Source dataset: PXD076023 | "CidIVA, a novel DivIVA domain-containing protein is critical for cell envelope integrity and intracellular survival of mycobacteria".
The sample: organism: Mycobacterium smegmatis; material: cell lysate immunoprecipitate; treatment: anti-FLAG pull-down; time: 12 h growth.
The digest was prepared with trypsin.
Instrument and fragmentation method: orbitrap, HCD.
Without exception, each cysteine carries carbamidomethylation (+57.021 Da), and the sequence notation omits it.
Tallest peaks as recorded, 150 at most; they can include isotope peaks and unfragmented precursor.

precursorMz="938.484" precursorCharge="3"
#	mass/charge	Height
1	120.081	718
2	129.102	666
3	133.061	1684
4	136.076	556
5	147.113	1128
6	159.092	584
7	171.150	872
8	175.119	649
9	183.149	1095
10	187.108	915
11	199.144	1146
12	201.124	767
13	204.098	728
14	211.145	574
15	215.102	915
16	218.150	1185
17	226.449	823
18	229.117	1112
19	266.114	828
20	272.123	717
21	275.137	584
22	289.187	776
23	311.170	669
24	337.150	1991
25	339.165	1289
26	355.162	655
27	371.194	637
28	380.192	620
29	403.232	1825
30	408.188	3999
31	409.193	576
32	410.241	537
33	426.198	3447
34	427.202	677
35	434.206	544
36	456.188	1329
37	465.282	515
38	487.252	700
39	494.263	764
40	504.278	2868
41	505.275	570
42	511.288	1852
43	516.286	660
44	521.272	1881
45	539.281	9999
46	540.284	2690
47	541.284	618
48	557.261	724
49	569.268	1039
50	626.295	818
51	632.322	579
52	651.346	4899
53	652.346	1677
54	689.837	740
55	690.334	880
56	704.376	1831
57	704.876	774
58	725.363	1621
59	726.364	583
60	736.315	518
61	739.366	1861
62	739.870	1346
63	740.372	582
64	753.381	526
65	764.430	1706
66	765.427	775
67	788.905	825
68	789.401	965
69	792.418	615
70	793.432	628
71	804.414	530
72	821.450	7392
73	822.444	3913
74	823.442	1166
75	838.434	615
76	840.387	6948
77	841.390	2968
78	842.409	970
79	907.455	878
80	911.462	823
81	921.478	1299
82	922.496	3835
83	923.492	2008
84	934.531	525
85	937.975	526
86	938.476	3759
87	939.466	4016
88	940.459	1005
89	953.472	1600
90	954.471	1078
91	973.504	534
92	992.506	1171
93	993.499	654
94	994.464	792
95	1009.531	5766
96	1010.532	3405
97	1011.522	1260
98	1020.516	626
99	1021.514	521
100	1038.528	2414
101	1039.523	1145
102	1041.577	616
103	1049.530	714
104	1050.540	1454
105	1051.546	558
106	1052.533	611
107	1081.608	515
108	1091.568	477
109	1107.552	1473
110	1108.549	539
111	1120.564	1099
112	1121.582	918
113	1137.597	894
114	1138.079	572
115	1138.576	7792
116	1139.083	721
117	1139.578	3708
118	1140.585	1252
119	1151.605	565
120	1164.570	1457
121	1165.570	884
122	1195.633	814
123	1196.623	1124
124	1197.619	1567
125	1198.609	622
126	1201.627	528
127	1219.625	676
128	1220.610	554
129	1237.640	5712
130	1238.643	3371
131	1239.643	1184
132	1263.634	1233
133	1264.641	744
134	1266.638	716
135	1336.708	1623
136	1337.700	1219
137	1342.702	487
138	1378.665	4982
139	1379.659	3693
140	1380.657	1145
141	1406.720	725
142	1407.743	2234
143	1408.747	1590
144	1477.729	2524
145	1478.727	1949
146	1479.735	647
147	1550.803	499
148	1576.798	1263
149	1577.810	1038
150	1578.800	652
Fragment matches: 147.113 -> y1; 218.150 -> y2; 289.187 -> y3; 403.232 -> y4; 504.278 -> y5; 651.346 -> y6; 764.430 -> y7; 821.450 -> y8; 922.496 -> y9; 1009.531 -> y10; 505.275 -> y10^2+; 1138.576 -> y11; 1237.640 -> y12; 1336.708 -> y13; 1550.803 -> y15; 1138.079 -> y22^2+; 1342.702 -> y27^2+; 355.162 -> b4; 426.198 -> b5; 539.281 -> b6; 994.464 -> b10; 1107.552 -> b11; 1164.570 -> b12; 1263.634 -> b13; 1378.665 -> b14; 1477.729 -> b15; 1576.798 -> b16; 129.102 -> y1-H2O; 201.124 -> y2-NH3; 487.252 -> y5-NH3; 992.506 -> y10-NH3; 1120.564 -> y11-H2O; 1219.625 -> y12-H2O; 1220.610 -> y12-NH3; 266.114 -> b3-H2O; 337.150 -> b4-H2O; 408.188 -> b5-H2O; 521.272 -> b6-H2O; 511.288 -> a6; 938.476 -> prec^3+; 171.150 -> VV-CO internal; 183.149 -> LP-CO internal; 187.108 -> VD-CO internal; 199.144 -> VV internal; 211.145 -> LP internal; 215.102 -> VD internal; 229.117 -> DL internal; 272.123 -> GVD internal; 371.194 -> GVDV internal; 434.206 -> FTNA internal; 456.188 -> PWGD internal; 569.268 -> PWGDL internal; 626.295 -> PWGDLG internal; 120.081 -> imm F; 159.092 -> imm W; 409.193 -> b5-H2O isotope; 427.202 -> b5 isotope; 540.284 -> b6 isotope; 541.284 -> b6 2nd isotope; 652.346 -> y6 isotope; 765.427 -> y7 isotope; 923.492 -> y9 isotope; 1010.532 -> y10 isotope; 1108.549 -> b11 isotope; 1139.578 -> y11 isotope; 1140.585 -> y11 2nd isotope; 1165.570 -> b12 isotope; 1238.643 -> y12 isotope; 1239.643 -> y12 2nd isotope; 1264.641 -> b13 isotope; 1337.700 -> y13 isotope; 1379.659 -> b14 isotope; 1380.657 -> b14 2nd isotope; 1478.727 -> b15 isotope; 1479.735 -> b15 2nd isotope; 1577.810 -> b16 isotope; 1578.800 -> b16 2nd isotope
Leading candidate: EGPAALPWGDLGVDVVVESTGIFTNAAK 75%; EGPAALPWGDLGVDVVVESTGLFTNAAK 20%